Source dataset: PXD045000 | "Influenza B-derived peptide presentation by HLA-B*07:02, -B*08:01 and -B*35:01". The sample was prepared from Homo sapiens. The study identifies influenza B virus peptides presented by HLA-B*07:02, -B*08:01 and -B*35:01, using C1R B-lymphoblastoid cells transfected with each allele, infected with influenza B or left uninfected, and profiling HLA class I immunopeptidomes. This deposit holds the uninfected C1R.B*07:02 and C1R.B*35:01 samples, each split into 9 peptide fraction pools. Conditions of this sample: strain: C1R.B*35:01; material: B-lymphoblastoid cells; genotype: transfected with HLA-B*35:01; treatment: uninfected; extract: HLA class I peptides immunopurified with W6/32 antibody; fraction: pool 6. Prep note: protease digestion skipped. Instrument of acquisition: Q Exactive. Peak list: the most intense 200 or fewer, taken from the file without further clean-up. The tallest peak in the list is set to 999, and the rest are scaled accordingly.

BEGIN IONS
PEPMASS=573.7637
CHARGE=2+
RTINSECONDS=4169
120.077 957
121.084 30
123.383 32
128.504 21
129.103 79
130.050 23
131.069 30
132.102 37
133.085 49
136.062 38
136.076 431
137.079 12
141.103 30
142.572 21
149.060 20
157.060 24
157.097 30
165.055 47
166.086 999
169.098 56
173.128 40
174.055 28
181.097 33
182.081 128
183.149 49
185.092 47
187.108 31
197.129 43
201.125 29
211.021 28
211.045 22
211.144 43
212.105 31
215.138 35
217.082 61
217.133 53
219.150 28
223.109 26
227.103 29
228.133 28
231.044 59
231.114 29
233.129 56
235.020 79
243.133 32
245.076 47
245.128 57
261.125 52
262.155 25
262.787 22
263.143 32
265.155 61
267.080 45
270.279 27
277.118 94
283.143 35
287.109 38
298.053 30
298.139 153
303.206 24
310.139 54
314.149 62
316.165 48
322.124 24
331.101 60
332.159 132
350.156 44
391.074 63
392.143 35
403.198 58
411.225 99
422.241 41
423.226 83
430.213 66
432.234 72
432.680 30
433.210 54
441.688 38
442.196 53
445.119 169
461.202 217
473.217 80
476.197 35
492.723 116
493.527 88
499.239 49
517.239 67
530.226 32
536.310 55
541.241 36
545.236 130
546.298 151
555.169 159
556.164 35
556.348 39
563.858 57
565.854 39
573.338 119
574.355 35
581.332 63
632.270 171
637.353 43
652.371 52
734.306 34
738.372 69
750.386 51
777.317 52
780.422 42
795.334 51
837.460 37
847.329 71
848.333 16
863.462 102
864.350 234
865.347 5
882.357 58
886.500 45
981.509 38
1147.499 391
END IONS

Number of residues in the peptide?
Length: 10 residues.

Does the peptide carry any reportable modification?
No, there is none to report.

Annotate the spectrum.
mz,ion
166.086,y1
265.155,y2
185.092,b2
332.159,b3
403.198,b4
517.239,b5
632.270,b6
795.334,b7
882.357,b8
314.149,b3-H2O
499.239,b5-H2O
777.317,b7-H2O
864.350,b8-H2O
157.097,a2
316.165,int. PFA
545.236,int. PFAND
136.076,Y immonium
137.079,Y immonium+i
865.347,b8-H2O+i

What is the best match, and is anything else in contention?
1. SPFANDYSVF (99%)